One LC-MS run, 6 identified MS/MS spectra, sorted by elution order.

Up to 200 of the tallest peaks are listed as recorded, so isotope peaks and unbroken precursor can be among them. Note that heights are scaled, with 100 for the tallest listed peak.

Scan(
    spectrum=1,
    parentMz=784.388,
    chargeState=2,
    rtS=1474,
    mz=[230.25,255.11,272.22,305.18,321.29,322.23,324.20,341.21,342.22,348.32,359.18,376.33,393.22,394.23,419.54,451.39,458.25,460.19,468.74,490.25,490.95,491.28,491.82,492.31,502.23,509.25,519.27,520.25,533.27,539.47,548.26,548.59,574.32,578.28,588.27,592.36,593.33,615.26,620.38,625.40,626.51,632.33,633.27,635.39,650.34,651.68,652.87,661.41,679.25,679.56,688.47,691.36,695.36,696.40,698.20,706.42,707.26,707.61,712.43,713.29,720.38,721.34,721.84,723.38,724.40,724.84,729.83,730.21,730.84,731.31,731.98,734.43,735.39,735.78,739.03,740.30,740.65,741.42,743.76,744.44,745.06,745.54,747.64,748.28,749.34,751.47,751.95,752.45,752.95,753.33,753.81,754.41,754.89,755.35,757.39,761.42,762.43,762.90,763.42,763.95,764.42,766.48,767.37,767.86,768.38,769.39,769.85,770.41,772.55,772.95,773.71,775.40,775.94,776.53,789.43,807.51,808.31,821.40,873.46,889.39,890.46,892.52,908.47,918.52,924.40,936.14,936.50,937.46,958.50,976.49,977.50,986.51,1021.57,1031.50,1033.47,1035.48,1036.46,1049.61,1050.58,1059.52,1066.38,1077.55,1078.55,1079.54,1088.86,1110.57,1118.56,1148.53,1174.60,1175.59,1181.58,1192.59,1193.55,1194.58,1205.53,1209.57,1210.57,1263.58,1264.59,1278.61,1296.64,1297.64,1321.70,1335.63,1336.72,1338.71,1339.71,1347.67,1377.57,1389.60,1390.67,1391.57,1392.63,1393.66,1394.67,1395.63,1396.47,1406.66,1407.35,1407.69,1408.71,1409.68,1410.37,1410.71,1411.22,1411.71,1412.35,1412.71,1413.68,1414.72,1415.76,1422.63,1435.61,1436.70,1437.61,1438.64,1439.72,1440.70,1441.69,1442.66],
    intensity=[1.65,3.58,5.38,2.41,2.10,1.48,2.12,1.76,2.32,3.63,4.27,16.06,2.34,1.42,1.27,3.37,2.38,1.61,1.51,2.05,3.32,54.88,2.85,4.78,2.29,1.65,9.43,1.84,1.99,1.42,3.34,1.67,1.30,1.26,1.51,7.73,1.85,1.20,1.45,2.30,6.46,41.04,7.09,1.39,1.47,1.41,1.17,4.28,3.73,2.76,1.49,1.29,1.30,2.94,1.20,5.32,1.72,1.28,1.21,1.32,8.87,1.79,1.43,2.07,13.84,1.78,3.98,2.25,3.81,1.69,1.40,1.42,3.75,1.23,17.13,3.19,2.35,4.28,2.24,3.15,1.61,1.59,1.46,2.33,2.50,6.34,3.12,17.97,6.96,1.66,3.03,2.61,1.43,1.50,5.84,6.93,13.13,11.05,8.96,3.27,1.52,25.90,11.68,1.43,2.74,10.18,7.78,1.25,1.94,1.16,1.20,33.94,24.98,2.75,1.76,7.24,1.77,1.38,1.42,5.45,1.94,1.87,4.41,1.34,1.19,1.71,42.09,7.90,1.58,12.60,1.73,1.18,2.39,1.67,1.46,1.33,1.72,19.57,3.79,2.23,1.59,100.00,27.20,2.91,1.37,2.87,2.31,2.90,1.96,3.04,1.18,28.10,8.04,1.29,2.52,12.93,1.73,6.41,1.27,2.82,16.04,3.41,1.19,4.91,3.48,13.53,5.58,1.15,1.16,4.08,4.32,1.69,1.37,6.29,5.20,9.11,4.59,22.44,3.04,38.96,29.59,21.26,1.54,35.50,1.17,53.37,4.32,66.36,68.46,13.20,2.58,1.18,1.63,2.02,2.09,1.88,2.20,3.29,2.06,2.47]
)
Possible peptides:
#1 (+304.21)-ADTSQEIC(+57.02)SPR (99%)
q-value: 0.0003; From protein: Nuclear pore complex protein Nup98-Nup96 (NUP98, P52948); Organism: Homo sapiens; Neutral mass: 1566.761 Da
Identified fragments: y2 272.22, y3-NH3 342.22, a1 348.32, y3 359.18, b1 376.33, b2 491.28, y4-NH3 502.23, y4 519.27, y4 iso1 520.25, b3 592.36, b3 iso1 593.33, y5 632.33, y5 iso1 633.27, b4-H2O 661.41, y6-NH3 744.44, y6 761.42, parent-H2O++ 775.40, b5 807.51, b5 iso1 808.31, y7 889.39, y7 iso1 890.46, a6 908.47, b6 936.50, b6 iso1 937.46, y8 976.49, y8 iso1 977.50, a7 1021.57, b7 1049.61, b7 iso1 1050.58, y9-H2O 1059.52, y9 1077.55, y9 iso1 1078.55, y10-NH3 1175.59, y10 1192.59, y10 iso1 1193.55, b8 1209.57, b8 iso1 1210.57, b9-H2O 1278.61, b9 1296.64, b9 iso1 1297.64, b10 1393.66, b10 iso1 1394.67

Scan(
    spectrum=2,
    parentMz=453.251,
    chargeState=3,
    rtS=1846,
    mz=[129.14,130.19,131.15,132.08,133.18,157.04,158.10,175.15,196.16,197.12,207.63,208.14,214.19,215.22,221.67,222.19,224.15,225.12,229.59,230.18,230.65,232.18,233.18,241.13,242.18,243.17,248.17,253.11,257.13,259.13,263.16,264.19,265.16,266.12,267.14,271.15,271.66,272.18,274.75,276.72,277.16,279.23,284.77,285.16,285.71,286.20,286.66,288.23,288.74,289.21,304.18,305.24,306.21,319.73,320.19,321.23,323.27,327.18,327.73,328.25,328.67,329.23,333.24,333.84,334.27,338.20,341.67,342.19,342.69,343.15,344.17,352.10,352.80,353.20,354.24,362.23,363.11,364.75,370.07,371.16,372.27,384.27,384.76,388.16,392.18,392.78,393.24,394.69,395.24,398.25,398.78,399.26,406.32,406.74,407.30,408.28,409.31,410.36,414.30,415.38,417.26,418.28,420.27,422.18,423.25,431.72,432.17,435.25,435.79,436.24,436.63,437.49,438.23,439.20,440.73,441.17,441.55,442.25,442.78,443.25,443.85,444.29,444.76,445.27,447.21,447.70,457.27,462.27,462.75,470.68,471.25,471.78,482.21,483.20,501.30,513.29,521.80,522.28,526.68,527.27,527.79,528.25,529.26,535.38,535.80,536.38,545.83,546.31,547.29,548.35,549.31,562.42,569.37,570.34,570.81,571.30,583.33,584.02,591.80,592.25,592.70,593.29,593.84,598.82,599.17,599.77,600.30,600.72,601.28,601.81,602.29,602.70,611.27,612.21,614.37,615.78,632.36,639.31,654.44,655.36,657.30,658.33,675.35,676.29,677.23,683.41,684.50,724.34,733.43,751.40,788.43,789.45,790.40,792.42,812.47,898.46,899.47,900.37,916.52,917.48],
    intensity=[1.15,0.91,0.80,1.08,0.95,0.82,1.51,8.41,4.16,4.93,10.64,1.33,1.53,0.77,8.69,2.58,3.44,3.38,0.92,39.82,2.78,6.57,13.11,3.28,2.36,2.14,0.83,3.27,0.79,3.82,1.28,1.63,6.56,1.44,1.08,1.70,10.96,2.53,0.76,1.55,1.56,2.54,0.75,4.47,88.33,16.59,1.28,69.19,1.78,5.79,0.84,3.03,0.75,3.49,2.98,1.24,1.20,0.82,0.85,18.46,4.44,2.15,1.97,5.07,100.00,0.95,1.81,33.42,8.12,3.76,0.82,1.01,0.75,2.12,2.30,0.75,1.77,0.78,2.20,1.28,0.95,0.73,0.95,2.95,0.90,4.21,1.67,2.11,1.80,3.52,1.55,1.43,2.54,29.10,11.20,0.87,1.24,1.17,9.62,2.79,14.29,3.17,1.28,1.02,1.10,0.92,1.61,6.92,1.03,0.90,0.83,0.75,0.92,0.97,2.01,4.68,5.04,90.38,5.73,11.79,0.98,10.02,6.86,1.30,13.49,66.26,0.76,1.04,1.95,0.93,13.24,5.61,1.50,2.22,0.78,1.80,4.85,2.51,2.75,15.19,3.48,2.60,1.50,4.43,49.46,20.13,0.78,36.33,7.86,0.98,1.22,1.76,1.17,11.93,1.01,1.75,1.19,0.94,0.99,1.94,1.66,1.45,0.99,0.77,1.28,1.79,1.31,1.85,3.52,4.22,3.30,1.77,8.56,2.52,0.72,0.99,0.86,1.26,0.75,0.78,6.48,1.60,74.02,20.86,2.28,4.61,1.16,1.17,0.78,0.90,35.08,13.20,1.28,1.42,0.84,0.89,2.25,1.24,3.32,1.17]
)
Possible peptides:
#1 (+304.21)-HQLEEELR (99%)
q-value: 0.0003; From protein: Targeting protein for Xklp2 (TPX2, Q9ULW0); Organism: Homo sapiens; Neutral mass: 1356.731 Da
Identified fragments: y1 175.15, b1++ 221.67, b2++ 285.71, y2 288.23, b3++ 342.19, y6++ 394.69, b4++ 406.74, a1 414.30, y3 417.26, y3 iso1 418.28, b1 442.25, parent-H2O+++ 447.21, b5++ 471.25, b6-NH3++ or b6-H2O++ 527.27, b6++ 535.80, y4 546.31, y4 iso1 547.29, b2 570.34, y5 675.35, y5 iso1 676.29, b3 683.41, b3 iso1 684.50, y6 788.43, y6 iso1 789.45, y7 916.52, y7 iso1 917.48

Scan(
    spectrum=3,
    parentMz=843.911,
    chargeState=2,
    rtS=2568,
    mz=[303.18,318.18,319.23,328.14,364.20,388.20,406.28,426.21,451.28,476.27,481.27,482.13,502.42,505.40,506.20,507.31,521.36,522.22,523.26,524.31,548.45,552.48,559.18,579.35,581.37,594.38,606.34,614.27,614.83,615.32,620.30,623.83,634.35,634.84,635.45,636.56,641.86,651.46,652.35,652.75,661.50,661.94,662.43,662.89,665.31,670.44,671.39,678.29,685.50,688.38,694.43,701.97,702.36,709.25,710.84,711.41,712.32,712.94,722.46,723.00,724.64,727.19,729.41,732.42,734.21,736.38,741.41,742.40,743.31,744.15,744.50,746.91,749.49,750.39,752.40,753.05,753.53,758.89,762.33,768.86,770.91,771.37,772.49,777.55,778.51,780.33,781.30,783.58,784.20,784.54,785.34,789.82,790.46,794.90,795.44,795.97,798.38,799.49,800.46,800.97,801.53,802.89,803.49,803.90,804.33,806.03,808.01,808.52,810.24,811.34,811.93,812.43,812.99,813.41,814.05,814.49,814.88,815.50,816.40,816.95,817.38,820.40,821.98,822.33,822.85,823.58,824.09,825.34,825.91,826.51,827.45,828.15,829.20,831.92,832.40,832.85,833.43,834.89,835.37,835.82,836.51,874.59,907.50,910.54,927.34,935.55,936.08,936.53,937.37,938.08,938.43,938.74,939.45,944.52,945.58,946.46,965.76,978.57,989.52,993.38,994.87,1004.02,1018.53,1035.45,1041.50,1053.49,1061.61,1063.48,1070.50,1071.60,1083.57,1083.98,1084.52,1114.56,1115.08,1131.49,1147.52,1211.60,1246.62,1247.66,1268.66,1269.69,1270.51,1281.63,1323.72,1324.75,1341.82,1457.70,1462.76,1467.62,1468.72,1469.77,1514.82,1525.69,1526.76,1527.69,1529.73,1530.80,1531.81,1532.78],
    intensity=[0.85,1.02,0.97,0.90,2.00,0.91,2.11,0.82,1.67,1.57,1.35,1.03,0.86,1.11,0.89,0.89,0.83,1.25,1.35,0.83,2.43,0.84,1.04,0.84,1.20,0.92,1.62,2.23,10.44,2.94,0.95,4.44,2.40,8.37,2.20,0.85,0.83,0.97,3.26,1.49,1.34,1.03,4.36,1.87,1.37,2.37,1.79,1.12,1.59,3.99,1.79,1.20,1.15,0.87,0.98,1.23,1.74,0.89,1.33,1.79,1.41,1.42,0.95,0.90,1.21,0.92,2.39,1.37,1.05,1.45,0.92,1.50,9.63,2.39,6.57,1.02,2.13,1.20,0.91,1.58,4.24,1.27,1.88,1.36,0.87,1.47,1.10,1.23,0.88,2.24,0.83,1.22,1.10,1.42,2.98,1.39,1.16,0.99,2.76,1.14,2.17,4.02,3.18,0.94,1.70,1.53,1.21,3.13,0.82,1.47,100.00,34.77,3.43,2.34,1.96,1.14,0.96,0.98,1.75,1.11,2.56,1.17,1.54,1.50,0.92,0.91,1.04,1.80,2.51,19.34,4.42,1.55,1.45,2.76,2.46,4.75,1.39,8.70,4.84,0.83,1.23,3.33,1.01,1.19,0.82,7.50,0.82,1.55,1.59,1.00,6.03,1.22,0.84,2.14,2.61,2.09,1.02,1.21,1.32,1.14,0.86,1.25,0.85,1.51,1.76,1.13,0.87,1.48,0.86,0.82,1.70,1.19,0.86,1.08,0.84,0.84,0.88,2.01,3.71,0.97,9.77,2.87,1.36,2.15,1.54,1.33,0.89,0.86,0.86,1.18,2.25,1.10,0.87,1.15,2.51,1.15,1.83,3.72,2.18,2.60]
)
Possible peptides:
#1 (+304.21)-TVEDADM(+15.99)ELTSR (90%)
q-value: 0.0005; From protein: Anaphase-promoting complex subunit 5 (ANAPC5, Q9UJX4); Organism: Homo sapiens; Neutral mass: 1685.807 Da
Identified fragments: b1 406.28, b3 634.35, b4 749.49, b4 iso1 750.39, y6 752.40, b5-NH3 803.49, parent-H2O++ 834.89, b6 935.55, y8 938.43, b8 1211.60, y11 1281.63

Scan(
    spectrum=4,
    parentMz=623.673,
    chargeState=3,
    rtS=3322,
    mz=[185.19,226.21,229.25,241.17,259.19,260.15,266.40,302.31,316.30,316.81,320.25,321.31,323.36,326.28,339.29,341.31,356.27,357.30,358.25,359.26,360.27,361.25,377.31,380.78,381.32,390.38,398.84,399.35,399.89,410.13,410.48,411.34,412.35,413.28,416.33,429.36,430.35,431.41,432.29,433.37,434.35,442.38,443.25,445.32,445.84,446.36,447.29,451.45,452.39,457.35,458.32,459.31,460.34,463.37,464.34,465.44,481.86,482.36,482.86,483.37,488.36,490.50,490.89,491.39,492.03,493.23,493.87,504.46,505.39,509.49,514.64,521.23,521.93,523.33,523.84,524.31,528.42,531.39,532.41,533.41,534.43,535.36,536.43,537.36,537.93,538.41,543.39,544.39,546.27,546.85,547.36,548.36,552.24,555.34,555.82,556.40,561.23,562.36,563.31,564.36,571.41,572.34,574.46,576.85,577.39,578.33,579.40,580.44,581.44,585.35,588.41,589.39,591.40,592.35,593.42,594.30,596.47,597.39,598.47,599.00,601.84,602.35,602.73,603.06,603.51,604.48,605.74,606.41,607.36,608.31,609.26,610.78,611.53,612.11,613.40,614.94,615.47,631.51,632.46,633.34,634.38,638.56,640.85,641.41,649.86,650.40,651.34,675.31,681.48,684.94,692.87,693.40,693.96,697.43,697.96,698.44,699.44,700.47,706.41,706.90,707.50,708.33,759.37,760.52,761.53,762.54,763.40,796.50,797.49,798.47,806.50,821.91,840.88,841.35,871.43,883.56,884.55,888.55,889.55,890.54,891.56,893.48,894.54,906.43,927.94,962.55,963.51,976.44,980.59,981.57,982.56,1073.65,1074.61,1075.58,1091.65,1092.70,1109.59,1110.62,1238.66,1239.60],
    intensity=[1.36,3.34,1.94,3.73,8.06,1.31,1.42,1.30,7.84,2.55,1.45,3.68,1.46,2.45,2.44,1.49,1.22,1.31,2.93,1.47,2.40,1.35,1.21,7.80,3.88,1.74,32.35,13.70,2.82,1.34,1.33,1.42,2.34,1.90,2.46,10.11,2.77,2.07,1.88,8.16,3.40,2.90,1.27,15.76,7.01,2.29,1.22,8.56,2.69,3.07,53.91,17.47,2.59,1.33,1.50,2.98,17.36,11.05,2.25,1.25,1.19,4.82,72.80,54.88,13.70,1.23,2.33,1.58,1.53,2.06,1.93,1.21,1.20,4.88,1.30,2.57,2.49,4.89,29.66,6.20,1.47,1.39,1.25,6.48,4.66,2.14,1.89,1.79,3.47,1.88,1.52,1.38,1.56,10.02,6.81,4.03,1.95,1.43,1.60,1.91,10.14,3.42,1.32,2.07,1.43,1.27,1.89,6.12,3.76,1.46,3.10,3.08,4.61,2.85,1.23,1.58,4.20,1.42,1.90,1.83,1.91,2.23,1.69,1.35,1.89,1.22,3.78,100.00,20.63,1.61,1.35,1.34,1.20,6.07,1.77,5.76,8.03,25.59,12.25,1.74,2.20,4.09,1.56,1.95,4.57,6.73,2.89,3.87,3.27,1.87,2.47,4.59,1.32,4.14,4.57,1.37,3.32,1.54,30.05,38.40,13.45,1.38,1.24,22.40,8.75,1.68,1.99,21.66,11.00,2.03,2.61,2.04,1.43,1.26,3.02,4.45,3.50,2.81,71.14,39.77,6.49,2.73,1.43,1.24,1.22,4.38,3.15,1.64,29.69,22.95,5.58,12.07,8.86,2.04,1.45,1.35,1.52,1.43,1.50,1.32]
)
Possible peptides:
#1 (+304.21)-QVVEEPSPQLPADR (99%)
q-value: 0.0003; From protein: Dual specificity mitogen-activated protein kinase kinase 3 (MAP2K3, P46734); Organism: Homo sapiens; Neutral mass: 1867.997 Da
Identified fragments: y7++ 398.84, b1 433.37, y8++ 442.38, b5++ 445.32, y4 458.32, y4 iso1 459.31, y9-H2O++ 481.86, y9++ 490.89, b2 532.41, b2 iso1 533.41, y10++ 555.34, y5 571.41, y5 iso1 572.34, b3 631.51, b3 iso1 632.46, y6 699.44, y6 iso1 700.47, b10++ 706.41, b4 760.52, b4 iso1 761.53, y7 796.50, y7 iso1 797.49, y8 883.56, b5 889.55, b5 iso1 890.54, y9 980.59, y9 iso1 981.57, b7 1073.65, b7 iso1 1074.61

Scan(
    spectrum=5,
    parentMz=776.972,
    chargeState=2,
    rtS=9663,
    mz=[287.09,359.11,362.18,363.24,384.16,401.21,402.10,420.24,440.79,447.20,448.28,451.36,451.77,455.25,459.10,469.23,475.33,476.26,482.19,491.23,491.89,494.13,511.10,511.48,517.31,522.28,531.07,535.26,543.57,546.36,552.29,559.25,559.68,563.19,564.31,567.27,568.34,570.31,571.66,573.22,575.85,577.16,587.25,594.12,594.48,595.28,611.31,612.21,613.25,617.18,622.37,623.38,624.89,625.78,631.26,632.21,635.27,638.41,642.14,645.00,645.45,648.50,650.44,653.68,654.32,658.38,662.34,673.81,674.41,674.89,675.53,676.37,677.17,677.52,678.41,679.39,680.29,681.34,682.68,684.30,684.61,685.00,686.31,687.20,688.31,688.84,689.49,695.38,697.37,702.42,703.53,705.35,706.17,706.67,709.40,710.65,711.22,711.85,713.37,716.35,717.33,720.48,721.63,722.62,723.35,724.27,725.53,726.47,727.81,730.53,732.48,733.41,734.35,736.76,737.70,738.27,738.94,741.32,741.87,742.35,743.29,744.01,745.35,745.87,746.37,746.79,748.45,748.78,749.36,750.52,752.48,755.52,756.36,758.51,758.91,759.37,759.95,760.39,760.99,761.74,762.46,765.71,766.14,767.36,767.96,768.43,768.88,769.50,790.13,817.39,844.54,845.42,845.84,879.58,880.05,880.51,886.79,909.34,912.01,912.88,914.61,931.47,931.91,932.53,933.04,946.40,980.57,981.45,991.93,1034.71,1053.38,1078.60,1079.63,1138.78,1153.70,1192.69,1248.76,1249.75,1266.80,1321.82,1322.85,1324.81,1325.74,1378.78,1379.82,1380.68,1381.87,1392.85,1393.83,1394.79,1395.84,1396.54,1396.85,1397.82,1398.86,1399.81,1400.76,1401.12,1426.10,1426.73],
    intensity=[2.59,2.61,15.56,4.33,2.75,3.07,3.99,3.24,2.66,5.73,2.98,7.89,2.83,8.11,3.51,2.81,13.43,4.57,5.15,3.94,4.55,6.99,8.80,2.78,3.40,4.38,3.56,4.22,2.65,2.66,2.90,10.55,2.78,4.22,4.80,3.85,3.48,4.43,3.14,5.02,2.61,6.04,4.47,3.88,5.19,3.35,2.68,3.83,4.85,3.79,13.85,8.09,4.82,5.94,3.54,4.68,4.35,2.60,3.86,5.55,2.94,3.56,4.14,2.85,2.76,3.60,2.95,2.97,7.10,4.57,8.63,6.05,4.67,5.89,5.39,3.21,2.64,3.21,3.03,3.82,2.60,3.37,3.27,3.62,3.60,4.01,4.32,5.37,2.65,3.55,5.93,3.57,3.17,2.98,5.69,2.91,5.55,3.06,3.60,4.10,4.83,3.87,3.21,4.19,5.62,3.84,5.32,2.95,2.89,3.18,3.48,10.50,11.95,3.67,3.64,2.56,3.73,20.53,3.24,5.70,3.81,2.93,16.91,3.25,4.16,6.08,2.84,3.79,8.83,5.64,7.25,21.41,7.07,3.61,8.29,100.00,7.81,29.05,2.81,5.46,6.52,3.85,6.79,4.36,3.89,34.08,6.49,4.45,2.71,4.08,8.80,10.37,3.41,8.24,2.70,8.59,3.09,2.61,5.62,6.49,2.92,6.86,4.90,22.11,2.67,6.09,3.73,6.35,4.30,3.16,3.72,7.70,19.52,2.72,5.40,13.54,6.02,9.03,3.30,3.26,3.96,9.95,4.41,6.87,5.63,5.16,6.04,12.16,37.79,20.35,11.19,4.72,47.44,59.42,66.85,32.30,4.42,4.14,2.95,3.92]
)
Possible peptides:
#1 (+304.21)-GLFSGLTATLLR (90%)
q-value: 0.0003; From protein: Mitochondrial glycine transporter (SLC25A38, Q96DW6); Organism: Homo sapiens; Neutral mass: 1551.929 Da
Identified fragments: b1 362.18, b1 iso1 363.24, y3 401.21, b2 475.33, b2 iso1 476.26, b3 622.37, y6 674.41, b4 709.40, b5-H2O 748.45, parent-H2O++ 768.43, y8 844.54, b6 879.58, b7 980.57, y10 1078.60, b11 1378.78, b11 iso1 1379.82

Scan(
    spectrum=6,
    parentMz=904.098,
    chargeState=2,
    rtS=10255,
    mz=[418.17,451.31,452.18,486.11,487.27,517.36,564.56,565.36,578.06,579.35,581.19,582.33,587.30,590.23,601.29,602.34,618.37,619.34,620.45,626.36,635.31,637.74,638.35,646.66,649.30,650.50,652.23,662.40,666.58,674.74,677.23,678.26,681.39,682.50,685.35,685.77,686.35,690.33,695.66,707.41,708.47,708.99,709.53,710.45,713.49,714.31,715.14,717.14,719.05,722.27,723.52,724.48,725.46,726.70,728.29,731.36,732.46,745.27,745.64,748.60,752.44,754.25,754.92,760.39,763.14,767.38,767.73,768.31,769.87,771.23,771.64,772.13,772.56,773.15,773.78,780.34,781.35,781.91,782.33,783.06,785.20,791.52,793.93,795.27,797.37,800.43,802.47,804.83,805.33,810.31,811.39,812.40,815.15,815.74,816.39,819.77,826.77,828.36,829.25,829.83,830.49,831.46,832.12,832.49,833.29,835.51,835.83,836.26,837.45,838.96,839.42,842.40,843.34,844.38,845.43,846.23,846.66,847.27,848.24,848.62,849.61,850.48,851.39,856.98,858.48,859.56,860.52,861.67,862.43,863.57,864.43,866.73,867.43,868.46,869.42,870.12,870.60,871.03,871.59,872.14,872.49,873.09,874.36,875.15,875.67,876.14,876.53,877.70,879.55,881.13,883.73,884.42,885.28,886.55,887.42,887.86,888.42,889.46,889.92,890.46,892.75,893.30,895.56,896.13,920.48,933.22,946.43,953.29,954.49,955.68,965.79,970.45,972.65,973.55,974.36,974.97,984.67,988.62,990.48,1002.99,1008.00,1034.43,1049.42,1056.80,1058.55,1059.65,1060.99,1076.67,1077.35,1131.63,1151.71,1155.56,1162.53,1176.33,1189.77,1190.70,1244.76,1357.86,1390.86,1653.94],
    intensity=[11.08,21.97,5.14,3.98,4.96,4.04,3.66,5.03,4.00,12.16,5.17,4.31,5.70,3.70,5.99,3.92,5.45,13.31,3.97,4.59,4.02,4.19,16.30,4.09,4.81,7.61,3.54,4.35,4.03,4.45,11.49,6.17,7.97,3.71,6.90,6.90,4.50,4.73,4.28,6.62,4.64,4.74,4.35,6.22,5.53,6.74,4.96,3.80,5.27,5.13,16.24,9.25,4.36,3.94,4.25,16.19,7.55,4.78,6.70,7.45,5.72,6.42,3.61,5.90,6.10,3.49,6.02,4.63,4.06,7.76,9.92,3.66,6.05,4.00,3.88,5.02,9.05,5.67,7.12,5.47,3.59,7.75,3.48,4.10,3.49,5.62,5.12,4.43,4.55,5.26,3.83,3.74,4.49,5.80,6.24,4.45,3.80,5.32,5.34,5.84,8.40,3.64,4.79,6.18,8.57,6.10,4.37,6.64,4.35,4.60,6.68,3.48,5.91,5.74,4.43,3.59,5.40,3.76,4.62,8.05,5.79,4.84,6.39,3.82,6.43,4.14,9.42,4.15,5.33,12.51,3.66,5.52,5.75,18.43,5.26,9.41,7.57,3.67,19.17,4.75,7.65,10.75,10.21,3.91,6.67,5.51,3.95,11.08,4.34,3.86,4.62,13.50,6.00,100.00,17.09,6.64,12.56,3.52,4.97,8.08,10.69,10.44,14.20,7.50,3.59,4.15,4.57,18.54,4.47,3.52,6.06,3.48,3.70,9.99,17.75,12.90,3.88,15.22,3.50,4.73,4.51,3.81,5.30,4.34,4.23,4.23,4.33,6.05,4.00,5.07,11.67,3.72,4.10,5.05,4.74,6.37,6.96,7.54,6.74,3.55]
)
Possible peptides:
#1 (+304.21)-ITVLQLSALLK(+304.21) (90%)
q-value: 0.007; From protein: E3 ubiquitin-protein ligase UBR4 (UBR4, Q5T4S7); Organism: Homo sapiens; Neutral mass: 1806.181 Da
Identified fragments: b1 418.17, y1 451.31, y1 iso1 452.18, b3 618.37, y3 677.23, y3 iso1 678.26, b4 731.36, b4 iso1 732.46, y5 835.51, y7 1076.67, y8 1189.77

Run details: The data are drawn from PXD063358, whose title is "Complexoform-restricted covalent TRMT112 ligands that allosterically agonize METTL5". The biological source of the sample is Homo sapiens. Conditions of this sample: strain: Ramos; material: cells; extract: streptavidin enrichment of probe-labelled proteins (protein-directed ABPP); method: TMT multiplex, MS3, Orbitrap; multiplexed conditions: DMSO or competitors FWG-1A, FWG-1B, FWG-2A, FWG-2B (50 µM, 3 h) followed by alkyne probes FWG-3A, FWG-3B, FWG-4A, FWG-4B (10 µM, 1 h); fraction: 03. The digest was prepared with trypsin. Fragmentation used: CID. The fragment scans are low resolution (about ±0.5 m/z).